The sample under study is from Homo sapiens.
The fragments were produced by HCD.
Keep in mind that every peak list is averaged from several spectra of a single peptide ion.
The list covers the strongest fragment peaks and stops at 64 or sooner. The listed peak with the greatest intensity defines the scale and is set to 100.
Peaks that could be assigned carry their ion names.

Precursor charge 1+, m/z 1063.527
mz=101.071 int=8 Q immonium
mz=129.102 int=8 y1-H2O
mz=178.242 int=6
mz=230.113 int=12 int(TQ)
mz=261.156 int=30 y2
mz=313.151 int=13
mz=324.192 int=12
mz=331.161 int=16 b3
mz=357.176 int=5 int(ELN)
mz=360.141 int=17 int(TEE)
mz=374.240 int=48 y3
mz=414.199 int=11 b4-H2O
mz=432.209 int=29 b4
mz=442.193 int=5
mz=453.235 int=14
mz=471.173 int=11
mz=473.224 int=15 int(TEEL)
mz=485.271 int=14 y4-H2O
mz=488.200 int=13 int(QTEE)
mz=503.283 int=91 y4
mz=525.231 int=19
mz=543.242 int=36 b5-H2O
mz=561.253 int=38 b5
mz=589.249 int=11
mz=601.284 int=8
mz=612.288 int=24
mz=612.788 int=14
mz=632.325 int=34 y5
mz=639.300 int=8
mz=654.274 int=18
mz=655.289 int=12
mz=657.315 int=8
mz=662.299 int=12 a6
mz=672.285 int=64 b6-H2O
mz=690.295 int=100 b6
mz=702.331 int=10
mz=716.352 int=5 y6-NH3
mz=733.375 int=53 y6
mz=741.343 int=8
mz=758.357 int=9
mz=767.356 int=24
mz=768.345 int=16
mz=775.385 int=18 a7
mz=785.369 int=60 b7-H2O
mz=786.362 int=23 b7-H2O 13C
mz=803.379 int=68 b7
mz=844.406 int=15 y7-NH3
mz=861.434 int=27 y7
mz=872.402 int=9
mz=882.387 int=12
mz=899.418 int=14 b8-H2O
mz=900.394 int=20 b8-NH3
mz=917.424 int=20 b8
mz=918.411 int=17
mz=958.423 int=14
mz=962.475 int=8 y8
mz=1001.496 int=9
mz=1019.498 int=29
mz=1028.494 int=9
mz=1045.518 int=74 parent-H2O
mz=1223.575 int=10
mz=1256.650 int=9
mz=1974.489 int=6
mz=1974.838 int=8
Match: TTQTEELNK (confidence 99%)
Mods: none; Explained intensity: 72%; Protein: Keratin, type I cuticular Ha1 (KRT31, Q15323); Protein positions: 248-256; Organism: Homo sapiens; Residues whose order the peaks leave open: none